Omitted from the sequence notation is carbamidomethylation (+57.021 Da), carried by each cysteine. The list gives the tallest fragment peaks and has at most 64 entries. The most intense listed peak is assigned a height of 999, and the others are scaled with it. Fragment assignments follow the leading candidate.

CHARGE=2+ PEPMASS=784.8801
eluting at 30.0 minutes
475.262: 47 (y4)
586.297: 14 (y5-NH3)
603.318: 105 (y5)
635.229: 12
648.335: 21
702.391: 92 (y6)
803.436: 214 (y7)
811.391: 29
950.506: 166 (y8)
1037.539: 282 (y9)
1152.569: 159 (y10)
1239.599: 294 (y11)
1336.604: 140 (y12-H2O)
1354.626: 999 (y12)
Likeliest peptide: TIDSDSFTVQNSVR
Posterior probability: 0.99
Molecular formula: C65H105N19O26; Calculated monoisotopic mass: 1567.7478 Da; Mass error: -1.4 ppm; Cleavages seen: 9 of 13; Precursor neutral mass: 1567.746 Da; Termini: one end was not made by the enzyme; Order not shown by the fragments: T1-I2, N11-R14

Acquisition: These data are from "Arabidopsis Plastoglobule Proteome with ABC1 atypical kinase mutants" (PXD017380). Organism of origin: Arabidopsis thaliana. The sample: strain: Col-0; time: 2.5 weeks growth; medium: soil, 16 hour photoperiod. Cleaved with trypsin. Instrument of acquisition: Q Exactive.